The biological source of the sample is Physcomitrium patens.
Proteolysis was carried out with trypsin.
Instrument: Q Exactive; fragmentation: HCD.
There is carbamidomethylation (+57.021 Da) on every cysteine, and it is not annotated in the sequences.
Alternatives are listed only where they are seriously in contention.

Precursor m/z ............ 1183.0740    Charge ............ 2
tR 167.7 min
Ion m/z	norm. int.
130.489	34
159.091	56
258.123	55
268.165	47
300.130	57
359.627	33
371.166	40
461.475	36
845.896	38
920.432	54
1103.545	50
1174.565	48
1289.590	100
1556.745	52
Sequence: GPLENLNDHLADPVANNAWAYA (prob. 0.60)
Peak annotations:
| m/z | ion |
|---|---|
| 159.09 | imm(W) |
| 1174.57 | b11 |
| 1289.59 | b12 |
| 1556.75 | b15 |